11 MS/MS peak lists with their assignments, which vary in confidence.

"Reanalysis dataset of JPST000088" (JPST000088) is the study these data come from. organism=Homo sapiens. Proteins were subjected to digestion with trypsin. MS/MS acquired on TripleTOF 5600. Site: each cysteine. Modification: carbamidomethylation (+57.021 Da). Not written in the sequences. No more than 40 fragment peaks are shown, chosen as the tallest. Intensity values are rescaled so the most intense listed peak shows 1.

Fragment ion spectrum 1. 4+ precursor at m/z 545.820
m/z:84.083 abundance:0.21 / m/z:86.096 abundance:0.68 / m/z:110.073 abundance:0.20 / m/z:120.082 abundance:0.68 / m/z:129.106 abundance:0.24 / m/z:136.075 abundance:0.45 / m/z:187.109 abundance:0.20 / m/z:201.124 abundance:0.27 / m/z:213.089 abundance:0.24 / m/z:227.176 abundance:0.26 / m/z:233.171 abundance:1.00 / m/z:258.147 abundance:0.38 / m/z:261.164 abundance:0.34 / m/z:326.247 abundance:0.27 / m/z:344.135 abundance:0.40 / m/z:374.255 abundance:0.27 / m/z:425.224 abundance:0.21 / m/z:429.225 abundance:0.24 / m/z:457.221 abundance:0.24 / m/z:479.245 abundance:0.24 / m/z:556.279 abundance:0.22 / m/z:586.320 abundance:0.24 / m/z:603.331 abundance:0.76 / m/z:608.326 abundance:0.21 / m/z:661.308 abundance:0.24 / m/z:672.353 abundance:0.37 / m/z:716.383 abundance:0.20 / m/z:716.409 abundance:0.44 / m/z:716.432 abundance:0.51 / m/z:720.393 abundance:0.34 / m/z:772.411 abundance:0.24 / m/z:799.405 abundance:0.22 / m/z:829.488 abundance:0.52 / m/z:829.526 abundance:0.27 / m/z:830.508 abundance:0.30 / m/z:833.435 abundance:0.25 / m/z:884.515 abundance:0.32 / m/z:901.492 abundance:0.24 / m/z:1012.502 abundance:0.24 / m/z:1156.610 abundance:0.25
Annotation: imm. L/I at 86.096; imm. H at 110.073; imm. F at 120.082; b2 at 227.176; y7 at 799.405; y10 at 1156.610
Suggested sequence: LLTSGIVIQVFPLHDSEALK
How sure: low

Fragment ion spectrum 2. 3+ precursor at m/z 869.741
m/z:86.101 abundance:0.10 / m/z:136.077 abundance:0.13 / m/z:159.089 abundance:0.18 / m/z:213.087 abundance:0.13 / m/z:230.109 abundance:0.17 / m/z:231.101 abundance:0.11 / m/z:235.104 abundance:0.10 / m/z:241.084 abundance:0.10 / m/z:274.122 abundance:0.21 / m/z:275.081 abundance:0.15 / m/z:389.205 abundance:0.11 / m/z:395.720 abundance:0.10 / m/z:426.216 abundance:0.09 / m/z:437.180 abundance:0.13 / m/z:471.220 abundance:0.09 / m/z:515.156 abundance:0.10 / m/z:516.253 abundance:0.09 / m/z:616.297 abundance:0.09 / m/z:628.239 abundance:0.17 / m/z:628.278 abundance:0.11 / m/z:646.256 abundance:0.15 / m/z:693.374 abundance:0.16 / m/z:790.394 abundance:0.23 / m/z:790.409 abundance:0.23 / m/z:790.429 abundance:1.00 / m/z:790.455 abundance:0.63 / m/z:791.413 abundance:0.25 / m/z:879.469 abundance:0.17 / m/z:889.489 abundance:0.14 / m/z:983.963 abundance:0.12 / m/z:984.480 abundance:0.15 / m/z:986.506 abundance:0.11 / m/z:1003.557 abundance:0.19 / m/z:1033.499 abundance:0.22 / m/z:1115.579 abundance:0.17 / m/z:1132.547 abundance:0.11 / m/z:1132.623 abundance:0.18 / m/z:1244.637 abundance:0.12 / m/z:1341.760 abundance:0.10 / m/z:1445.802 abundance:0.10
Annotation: a2 at 231.101; b2-H2O at 241.084; y8++ at 395.720; b4-H2O at 515.156; int(WTEV) at 516.253; b5-H2O at 628.239; b5 at 646.256; y7 at 693.374; y8 at 790.429; y9 at 889.489; y10-NH3 at 986.506
Suggested sequence: EECNLWTEVWQENVPGSFGGIR
How sure: low

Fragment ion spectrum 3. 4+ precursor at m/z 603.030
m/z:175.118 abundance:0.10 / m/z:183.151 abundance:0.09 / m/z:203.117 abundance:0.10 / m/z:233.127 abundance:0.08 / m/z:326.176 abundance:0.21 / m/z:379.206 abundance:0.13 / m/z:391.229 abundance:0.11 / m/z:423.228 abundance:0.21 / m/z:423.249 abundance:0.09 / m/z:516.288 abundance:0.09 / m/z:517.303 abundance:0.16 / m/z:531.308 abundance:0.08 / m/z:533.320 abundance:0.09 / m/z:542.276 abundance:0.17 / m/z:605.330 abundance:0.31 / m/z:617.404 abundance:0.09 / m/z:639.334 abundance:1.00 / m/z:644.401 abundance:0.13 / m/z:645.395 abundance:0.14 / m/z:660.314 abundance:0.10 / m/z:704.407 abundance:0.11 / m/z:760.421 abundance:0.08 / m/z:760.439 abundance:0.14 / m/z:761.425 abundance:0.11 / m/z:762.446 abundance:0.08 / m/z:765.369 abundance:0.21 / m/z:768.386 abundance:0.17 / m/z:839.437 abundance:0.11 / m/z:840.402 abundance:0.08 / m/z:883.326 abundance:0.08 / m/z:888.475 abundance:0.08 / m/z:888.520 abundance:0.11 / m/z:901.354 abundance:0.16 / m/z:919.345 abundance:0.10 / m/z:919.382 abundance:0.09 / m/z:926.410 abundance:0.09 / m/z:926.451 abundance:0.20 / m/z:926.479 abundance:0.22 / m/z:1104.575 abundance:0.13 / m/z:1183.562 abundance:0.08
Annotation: y1 at 175.118; y3 at 379.206; y4 at 542.276; y5 at 639.334; b9-H2O at 901.354; b9 at 919.345; y8 at 926.451
Suggested sequence: TATCHSSSSPPIDAASAEPYGFR
How sure: high
Formula: C102H153N29O37S; Order not fixed by the main ion series: T1-S9, P10-A15, S16-E18, G21-F22

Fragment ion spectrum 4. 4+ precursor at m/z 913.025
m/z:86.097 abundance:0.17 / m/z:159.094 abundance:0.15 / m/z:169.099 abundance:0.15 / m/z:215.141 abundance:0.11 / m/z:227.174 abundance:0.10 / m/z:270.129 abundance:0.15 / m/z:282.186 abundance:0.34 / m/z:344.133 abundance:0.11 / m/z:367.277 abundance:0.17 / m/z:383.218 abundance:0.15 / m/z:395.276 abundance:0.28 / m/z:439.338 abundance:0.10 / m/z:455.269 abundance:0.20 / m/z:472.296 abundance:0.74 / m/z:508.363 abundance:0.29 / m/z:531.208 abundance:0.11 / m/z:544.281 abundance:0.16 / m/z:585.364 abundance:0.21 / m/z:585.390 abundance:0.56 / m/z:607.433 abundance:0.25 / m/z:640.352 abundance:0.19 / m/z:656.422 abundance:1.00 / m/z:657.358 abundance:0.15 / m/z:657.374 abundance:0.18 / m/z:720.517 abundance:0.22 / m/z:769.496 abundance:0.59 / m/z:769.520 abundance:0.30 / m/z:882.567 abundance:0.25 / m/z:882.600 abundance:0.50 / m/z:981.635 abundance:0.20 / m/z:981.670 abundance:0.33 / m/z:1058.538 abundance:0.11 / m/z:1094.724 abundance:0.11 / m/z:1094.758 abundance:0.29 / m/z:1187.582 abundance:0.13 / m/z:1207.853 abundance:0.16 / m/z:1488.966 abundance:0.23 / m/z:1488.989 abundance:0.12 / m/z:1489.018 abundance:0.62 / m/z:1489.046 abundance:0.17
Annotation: imm. L/I at 86.097; imm. W at 159.094; int(PA) at 169.099; b2 at 215.141; int(IL) at 227.174; y4-NH3 at 455.269; y4 at 472.296; b5 at 544.281; y5 at 585.364; y6 at 656.422; b6 at 657.358; y7 at 769.496; y8 at 882.567; y9 at 981.635; y10 at 1094.724; y14 at 1488.989
Suggested sequence: LTNTNISDAQEMETVWTILPAIILVLIALPSLR
How sure: high
Formula: C166H278N40O49S; Order not fixed by the main ion series: L1-T2, N3-N5, S7-L19, P20-I23, P30-R33

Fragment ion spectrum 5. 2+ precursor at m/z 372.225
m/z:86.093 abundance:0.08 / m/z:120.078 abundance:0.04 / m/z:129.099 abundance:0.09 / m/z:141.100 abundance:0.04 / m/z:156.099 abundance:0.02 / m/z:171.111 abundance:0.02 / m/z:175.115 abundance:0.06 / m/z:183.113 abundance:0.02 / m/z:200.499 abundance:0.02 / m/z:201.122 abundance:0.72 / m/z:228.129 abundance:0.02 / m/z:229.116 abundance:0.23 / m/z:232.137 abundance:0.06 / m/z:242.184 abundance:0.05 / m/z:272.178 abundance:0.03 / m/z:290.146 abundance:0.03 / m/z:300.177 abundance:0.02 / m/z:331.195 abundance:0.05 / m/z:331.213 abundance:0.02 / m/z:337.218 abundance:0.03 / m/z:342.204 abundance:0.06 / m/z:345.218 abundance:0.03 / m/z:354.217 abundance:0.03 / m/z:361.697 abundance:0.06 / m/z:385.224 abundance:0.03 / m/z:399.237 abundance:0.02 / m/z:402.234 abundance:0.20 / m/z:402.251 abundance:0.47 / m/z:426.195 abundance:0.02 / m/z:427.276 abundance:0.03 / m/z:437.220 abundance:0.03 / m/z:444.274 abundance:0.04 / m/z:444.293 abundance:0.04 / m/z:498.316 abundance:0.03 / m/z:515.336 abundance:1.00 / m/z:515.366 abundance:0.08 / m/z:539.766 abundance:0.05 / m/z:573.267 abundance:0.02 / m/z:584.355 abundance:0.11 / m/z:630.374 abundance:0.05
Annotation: a2 at 201.122; b2 at 229.116; b3 at 342.204; y3 at 345.218; y4-NH3 at 385.224; y4 at 402.251; y5 at 515.336
Suggested sequence: DILGGLR
How sure: moderate
Alternatives: DILGGIR, very low

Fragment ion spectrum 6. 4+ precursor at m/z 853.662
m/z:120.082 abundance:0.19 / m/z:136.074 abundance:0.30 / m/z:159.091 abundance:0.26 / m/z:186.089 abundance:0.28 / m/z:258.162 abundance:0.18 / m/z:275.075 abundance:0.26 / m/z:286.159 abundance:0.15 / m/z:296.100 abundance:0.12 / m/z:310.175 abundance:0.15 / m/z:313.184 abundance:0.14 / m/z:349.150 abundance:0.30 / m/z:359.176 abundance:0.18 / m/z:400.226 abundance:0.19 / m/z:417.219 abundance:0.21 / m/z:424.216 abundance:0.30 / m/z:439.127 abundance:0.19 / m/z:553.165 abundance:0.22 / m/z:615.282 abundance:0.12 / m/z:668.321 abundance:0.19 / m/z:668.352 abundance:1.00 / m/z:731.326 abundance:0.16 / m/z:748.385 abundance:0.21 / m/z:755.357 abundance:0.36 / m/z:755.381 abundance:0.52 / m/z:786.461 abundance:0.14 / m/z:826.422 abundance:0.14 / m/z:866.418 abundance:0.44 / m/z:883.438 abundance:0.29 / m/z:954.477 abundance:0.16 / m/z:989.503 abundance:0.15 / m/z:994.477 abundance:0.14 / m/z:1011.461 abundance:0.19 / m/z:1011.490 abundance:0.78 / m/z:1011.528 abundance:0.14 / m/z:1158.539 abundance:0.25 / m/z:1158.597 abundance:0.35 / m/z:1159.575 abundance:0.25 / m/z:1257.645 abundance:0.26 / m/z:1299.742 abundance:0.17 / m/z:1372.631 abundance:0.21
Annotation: imm. F at 120.082; imm. Y at 136.074; imm. W at 159.091; b2 at 186.089; y2 at 310.175; b3 at 349.150; y4 at 424.216; int(CYD) at 439.127; y6 at 668.352; b7-NH3 at 731.326; y7 at 755.381; y8-NH3 at 866.418; y8 at 883.438; y9 at 954.477; b9 at 989.503; y10-NH3 at 994.477; y10 at 1011.490; y11 at 1158.539; y12 at 1257.645; y13 at 1372.631
Suggested sequence: ANYLSQALQAGTVWVNCYDVFGAQSPFGGYK
How sure: high
Formula: C156H223N39O46S; Order not fixed by the main ion series: A1-N2, L4-Q9, A10-Y18, P26-F27, Y30-K31

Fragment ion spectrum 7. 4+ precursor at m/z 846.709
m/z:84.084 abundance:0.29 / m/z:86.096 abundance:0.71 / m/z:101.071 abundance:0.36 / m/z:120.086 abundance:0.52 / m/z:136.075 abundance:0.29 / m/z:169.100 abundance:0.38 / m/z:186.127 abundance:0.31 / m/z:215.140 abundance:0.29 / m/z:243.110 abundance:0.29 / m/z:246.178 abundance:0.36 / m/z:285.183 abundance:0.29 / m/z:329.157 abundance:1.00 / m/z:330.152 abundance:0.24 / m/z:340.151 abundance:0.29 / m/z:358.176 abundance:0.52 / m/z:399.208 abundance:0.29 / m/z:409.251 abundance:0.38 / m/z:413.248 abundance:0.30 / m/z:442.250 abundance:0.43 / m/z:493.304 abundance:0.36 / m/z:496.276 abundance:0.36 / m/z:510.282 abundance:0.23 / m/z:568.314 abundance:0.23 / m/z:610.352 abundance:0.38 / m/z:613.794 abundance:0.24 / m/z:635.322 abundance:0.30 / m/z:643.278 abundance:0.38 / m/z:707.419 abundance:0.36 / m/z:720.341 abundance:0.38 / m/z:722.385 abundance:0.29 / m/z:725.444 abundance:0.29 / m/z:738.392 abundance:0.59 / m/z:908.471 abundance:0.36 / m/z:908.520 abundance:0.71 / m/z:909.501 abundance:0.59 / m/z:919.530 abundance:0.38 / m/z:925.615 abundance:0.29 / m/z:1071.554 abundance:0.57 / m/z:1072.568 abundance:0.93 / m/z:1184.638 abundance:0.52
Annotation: imm. L/I at 86.096; imm. Q at 101.071; imm. Y at 136.075; a2 at 186.127; y2 at 246.178; y3 at 409.251; y4 at 496.276; y6 at 738.392; y8 at 908.471; b9-H2O at 919.530; y9 at 1071.554; y10 at 1184.638
Suggested sequence: NVDLLTPLATQLTYEGLIDEIYGIQNSYVK
How sure: low

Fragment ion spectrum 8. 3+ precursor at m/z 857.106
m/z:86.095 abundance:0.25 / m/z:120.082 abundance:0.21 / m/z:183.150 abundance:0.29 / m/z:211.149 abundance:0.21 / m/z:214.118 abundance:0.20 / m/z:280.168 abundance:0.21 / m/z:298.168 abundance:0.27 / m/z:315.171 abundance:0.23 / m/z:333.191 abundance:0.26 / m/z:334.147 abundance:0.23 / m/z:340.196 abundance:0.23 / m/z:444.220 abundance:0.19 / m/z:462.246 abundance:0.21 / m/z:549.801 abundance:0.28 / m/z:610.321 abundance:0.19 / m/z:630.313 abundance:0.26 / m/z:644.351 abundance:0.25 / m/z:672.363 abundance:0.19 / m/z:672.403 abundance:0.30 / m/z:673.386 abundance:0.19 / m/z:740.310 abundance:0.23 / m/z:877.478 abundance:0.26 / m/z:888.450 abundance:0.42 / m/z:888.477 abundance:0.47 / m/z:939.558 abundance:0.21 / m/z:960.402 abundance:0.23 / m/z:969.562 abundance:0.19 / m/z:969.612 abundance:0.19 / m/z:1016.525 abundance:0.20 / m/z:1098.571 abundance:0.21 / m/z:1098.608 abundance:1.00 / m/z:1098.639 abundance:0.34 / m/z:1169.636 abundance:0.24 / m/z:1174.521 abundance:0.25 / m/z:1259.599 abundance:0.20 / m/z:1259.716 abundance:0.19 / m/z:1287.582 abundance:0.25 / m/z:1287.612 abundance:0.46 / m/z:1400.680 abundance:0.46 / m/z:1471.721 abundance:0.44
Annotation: imm. L/I at 86.095; imm. F at 120.082; y2 at 333.191; y3-H2O at 444.220; y9++ at 549.801; y5 at 672.363; y7 at 888.450; y9 at 1098.571; y10 at 1169.636; b11 at 1287.582
Suggested sequence: VDFALSCHEDLLAPISEPIEWK
How sure: high
Formula: C117H177N27O36S; Order not fixed by the main ion series: V1-L11, P14-I15, S16-E17, P18-E20, W21-K22

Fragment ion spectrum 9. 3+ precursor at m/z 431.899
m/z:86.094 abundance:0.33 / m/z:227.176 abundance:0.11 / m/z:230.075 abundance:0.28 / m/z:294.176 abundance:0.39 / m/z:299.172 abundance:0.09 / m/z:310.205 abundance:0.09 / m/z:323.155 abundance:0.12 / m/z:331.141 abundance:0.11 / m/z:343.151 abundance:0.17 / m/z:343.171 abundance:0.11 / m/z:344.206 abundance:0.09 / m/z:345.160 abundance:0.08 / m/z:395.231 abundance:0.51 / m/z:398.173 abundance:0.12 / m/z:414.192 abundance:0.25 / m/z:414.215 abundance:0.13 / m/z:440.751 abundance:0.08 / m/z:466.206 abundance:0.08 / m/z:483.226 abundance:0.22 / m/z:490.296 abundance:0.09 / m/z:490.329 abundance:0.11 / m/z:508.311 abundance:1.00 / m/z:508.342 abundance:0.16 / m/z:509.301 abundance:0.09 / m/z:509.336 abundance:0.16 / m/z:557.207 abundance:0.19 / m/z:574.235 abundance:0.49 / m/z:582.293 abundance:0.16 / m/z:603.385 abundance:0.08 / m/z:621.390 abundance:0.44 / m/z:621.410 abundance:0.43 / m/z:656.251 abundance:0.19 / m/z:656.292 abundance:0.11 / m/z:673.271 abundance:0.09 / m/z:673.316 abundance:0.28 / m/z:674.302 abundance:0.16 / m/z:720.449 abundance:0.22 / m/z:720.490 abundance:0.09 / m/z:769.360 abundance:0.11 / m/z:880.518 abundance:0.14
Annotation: imm. L/I at 86.094; int(IL) at 227.176; b2 at 230.075; y2 at 294.176; int(NIA) at 299.172; int(ACV) at 331.141; y3 at 395.231; b4 at 414.192; y7++ at 440.751; y4-H2O at 490.296; y4 at 508.311; b5-NH3 at 557.207; b5 at 574.235; y5-H2O at 603.385; y5 at 621.390; y6 at 720.449; b7-NH3 at 769.360
Suggested sequence: DNIACVILTFK
How sure: very high
Formula: C58H96N14O17S; Order not fixed by the main ion series: D1-N2, I3-A4, F10-K11

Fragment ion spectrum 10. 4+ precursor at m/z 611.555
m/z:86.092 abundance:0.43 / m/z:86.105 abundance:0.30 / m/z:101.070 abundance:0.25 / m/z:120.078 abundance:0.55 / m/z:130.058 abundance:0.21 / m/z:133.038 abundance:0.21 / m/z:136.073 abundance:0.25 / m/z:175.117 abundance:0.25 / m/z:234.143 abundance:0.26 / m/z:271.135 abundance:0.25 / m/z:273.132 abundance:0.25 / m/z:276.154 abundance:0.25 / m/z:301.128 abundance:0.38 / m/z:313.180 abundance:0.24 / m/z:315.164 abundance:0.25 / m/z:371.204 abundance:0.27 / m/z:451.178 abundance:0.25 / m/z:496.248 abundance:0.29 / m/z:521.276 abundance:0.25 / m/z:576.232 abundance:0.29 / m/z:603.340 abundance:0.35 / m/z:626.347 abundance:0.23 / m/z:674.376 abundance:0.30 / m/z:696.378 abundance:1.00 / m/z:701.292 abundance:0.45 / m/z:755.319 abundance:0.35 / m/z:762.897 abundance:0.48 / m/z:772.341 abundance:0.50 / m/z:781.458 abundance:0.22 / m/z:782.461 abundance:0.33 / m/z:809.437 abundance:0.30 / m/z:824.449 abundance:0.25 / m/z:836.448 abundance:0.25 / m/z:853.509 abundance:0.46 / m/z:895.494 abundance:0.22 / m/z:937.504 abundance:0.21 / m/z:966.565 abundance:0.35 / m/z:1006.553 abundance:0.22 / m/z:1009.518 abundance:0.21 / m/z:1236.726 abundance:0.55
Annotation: imm. Q at 101.070; imm. F at 120.078; y2 at 234.143; a2 at 273.132; b2 at 301.128; y5 at 603.340; y12-NH3++ at 674.376; b7 at 701.292; b8-NH3 at 755.319; y13++ at 762.897; b8 at 772.341; y7-NH3 at 836.448; y8 at 966.565
Suggested sequence: NWSAAGNAFCQAAQLHLQLQSK
How sure: high
Formula: C106H163N33O32S; Order not fixed by the main ion series: N1-W2, S3-N7, C10-Q14, L15-L17, Q18-Q20, S21-K22

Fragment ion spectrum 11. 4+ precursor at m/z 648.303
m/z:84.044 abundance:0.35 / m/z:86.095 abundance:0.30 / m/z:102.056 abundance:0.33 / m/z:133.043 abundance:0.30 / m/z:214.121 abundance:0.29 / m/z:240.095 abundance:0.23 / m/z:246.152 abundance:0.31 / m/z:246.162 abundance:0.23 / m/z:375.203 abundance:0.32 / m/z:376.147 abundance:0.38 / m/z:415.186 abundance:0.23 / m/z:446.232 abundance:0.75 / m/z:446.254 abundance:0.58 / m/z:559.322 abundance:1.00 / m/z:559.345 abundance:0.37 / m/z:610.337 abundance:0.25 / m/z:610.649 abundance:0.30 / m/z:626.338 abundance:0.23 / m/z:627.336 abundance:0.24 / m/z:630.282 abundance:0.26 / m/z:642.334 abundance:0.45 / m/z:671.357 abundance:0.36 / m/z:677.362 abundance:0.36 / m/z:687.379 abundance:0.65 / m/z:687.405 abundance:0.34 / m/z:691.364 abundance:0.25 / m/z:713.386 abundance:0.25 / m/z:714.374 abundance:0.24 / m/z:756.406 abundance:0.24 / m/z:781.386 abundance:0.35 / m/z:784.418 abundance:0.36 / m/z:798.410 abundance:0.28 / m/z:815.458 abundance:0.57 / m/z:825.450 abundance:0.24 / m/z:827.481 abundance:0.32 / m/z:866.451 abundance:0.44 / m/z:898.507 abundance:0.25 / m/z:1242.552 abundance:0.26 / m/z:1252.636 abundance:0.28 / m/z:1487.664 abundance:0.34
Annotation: imm. E-H2O at 84.044; imm. L/I at 86.095; a1 at 102.056; imm. C(cam) at 133.043; y2 at 246.152; y3 at 375.203; y4 at 446.232; y5 at 559.322; b10++ at 630.282; y6 at 687.379; y7-NH3 at 798.410; b12 at 1487.664
Suggested sequence: EGECQQLREEVEQCQQLAEAR
How sure: high
Formula: C102H168N34O41S2; Order not fixed by the main ion series: E1-E10, V11-E12, Q13-Q15, A20-R21